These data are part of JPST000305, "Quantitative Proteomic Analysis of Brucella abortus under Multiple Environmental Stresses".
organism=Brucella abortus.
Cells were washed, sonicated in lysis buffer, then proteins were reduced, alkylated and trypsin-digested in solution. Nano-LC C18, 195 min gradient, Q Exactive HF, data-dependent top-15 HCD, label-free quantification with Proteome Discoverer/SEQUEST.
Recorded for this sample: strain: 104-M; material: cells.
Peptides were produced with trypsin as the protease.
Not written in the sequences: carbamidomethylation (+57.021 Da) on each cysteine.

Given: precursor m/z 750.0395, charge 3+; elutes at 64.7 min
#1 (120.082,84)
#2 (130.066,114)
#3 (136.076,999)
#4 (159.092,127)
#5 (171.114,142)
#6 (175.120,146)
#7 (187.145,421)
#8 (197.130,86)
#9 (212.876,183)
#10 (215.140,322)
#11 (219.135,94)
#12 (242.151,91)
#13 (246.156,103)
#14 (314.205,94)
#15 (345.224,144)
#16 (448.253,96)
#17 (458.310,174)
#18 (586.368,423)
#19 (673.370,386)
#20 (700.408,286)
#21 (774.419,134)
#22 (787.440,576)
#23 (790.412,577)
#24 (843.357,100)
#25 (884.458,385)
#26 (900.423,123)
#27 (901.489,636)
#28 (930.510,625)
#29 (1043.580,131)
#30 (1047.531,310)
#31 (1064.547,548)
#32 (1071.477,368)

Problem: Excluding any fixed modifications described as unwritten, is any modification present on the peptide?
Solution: No modifications to list.

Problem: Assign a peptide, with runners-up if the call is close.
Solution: AGIADNDWVEIYNSNGAIVAR
Posterior probability: 0.99

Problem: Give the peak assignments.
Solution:
136.076	immonium Y
159.092	immonium W
171.114	internal-GI
175.120	y1
242.151	b3
246.156	y2
345.224	y3
458.310	y4
586.368	y6
700.408	y7
787.440	y8
843.357	b8
884.458	y9-NH3
901.489	y9
1047.531	y10-NH3
1064.547	y10
1071.477	b10
Likely co-fragmented peptide: LTVLSEEQAAYIGVTPQGPFK [z=3] - b2 215.140, y4 448.253, y6 673.370, y7 774.419, y9 930.510